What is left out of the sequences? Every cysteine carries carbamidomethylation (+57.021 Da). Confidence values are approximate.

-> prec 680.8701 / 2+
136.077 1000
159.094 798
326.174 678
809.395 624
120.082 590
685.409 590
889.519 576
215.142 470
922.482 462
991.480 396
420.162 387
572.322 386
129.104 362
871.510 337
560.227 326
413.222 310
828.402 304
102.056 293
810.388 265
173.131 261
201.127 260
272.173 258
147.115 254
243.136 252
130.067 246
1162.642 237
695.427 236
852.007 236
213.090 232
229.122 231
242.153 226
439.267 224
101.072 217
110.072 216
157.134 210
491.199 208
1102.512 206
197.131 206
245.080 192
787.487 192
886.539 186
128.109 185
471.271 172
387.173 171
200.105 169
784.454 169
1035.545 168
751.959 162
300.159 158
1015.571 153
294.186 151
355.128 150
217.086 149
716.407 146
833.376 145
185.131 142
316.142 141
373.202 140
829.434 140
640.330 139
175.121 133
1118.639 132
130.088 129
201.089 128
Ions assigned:
mz,ion
147.115,y1
809.395,y6
922.482,y7
1035.545,y8
213.090,b2
326.174,b3
439.267,b4
129.104,y1-H2O
130.088,y1-NH3
136.077,Y immonium
159.094,W immonium
Rank 1: DPLIIPTDYWK - almost certain, 99%
Precursor error: +13.4 ppm; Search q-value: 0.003; Species: Homo sapiens; Precursor neutral mass: 1359.726 Da; Cleavage: one end was not made by the enzyme; Order taken from the database: D1-P2, P6-W10

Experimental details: This one is from Homo sapiens. Recorded for this sample: strain: HK-2; material: cells; treatment: sodium oxalate. The proteins were cleaved with trypsin. Acquired on Q Exactive with HCD.